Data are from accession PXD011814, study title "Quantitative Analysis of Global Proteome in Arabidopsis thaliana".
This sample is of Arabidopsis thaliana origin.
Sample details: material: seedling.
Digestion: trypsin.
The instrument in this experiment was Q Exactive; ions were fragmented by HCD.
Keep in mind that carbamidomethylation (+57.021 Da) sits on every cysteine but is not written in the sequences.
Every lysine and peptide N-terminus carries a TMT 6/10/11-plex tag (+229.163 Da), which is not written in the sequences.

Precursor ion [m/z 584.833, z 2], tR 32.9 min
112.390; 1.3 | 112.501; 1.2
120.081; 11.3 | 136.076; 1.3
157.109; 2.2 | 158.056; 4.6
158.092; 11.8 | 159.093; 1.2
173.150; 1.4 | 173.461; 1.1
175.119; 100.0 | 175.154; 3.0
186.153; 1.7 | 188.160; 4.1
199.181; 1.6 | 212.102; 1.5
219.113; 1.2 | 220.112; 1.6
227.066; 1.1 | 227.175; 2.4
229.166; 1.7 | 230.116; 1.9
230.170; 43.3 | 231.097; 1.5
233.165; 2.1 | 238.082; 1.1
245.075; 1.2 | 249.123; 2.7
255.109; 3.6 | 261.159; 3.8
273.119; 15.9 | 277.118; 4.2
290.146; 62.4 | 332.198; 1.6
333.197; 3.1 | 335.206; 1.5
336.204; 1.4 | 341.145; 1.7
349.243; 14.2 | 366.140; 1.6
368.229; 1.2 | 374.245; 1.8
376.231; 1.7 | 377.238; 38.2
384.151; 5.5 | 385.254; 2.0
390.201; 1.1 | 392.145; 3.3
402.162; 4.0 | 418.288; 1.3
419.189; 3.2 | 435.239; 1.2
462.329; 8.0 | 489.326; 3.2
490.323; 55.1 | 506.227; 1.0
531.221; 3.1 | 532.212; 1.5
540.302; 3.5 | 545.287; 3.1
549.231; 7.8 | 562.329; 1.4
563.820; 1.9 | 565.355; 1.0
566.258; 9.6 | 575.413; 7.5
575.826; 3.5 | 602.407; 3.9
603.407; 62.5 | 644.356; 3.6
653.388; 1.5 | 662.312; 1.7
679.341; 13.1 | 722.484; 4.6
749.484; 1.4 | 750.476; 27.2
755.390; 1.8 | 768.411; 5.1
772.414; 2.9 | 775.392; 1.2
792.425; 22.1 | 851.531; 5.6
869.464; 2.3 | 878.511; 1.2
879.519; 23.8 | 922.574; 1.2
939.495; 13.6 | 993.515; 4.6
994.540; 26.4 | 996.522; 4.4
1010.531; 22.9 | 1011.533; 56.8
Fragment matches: 120.08 immonium F, 157.11 y1-H2O, 158.09 y1-NH3, 175.12 y1, 199.18 internal-LI-CO, 227.07 internal-ED-H2O, 227.18 internal-LI, 230.17 tag ion, 233.17 internal-IF-CO, 245.08 internal-ED, 249.12 internal-FE-CO, 261.16 internal-IF, 273.12 y2-NH3, 277.12 internal-FE, 290.15 y2, 349.24 a1, 374.25 internal-LIF, 377.24 b1, 390.20 internal-IFE, 392.15 internal-FED, 402.16 y3-NH3, 419.19 y3, 462.33 a2, 490.32 b2, 549.23 y4-NH3, 566.26 y4, 575.41 a3, 575.83 p-H2O 2+, 603.41 b3, 662.31 y5-NH3, 679.34 y5, 722.48 a4, 750.48 b4, 775.39 y6-NH3, 792.43 y6, 879.52 b5, 994.54 b6
Top candidate: FLIFEDR
Match probability: 0.99
Elemental formula: C53[13C]4H86N11[15N]O14; Calculated mass: 1167.6491 Da; Matched intensity: 74%; Bonds covered: 6 of 6; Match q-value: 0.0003; Residues whose order the peaks leave open: none